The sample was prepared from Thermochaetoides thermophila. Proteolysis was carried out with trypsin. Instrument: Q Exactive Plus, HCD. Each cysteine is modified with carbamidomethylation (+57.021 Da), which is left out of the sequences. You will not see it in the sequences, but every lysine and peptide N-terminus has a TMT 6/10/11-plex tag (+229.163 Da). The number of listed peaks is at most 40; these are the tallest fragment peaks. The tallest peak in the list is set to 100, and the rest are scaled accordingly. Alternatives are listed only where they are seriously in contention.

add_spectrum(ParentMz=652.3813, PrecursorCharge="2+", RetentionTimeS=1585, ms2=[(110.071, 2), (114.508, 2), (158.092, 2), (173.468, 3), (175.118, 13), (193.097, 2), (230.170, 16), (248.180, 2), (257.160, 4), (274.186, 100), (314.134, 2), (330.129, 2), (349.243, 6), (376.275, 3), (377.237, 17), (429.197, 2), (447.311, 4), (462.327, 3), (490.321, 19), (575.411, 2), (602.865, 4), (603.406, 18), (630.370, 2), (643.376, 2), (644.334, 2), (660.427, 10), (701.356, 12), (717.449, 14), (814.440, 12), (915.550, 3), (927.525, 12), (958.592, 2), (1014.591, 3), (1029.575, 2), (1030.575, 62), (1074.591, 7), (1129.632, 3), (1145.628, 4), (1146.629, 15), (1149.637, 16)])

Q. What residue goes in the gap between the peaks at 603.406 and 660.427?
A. The match is glycine (G): gap 57.021, residue mass 57.021.

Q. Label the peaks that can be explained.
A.
ion	m/z
y1 +R	175.118
y2 +V	274.186
y6	644.334
y7 +G	701.356
y8 +L	814.440
y9 +L	927.525
b1 +F	377.237
b2 +L	490.321
b3 +L	603.406
b4 +G	660.427
b5 +G	717.449
b7 +PT	915.550
b8 +D	1030.575
y1-NH3	158.092
y2-NH3	257.160
a1	349.243
a2	462.327
a3	575.411
precursor-H2O 2+	643.376
internal PTD	314.134
tag ion	230.170

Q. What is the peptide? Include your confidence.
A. FLLGGPTDVR (almost certain)

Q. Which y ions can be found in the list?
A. y1, y2, y6, y7, y8 and y9.

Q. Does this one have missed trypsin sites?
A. Count: 0.